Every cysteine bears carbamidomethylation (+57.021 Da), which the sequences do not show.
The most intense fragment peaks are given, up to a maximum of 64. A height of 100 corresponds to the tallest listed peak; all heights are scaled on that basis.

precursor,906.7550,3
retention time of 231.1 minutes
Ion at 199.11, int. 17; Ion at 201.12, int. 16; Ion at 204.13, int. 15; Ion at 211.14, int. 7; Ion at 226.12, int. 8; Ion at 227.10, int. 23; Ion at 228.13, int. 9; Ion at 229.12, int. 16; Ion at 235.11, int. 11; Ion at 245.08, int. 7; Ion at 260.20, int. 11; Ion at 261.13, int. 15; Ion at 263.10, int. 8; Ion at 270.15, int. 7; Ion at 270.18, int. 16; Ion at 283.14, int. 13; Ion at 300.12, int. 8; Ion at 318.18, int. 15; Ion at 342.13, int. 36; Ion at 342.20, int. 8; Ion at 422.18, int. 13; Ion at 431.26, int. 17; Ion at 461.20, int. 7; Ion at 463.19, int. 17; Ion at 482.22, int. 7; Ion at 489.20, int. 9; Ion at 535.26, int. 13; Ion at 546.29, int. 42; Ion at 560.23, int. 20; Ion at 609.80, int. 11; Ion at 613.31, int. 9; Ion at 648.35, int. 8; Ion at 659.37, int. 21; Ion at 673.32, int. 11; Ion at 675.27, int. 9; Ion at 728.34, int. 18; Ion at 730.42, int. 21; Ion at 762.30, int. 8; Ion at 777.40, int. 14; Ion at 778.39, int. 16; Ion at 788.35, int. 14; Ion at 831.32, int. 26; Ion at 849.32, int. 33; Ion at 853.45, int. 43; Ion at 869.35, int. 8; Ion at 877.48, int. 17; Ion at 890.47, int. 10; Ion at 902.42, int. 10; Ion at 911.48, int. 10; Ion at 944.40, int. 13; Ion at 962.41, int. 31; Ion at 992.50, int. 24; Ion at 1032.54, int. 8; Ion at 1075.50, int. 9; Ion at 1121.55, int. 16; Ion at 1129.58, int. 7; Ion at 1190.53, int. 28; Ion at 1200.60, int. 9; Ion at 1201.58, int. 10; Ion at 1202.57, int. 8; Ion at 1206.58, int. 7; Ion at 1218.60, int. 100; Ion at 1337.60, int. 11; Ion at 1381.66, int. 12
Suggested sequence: LM(+15.99)SDPDSSIIDFYPEDFAIDLNGK
Chance of being right: 99%
Modified residues: oxidation on M2
Molecular formula: C121H180N26O43S
Precursor error: +0.5 ppm
Bonds covered: 20 of 23
Protein's organism: Homo sapiens
Precursor neutral mass: 2717.243 Da
Order taken from the database: L1-M2, S3-D4, G23-K24
Ions assigned: 199.11 = int PE-CO; 201.12 = int SI; 204.13 = y(2); 227.10 = int PE; 228.13 = int LN; 229.12 = int ID; 235.11 = int DF-CO; 245.08 = int ED; 261.13 = b(2); 263.10 = int DF; 300.12 = int SDP; 318.18 = y(3); 342.13 = int PED; 342.20 = int IID; 431.26 = y(4); 463.19 = b(4); 489.20 = int PEDF; 546.29 = y(5); 560.23 = b(5); 609.80 = y(11)++; 659.37 = y(6); 673.32 = int PEDFAI; 675.27 = b(6); 730.42 = y(7); 762.30 = b(7); 831.32 = b(8)-H2O; 849.32 = b(8); 877.48 = y(8); 944.40 = b(9)-H2O; 962.41 = b(9); 992.50 = y(9); 1075.50 = b(10); 1121.55 = y(10); 1190.53 = b(11); 1200.60 = y(11)-H2O; 1201.58 = y(11)-NH3; 1218.60 = y(11); 1337.60 = b(12); 1381.66 = y(12)

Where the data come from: The material is from Homo sapiens. The sample: material: cell line; strain: JHOS2. Protease used: trypsin. The method of fragmentation was HCD.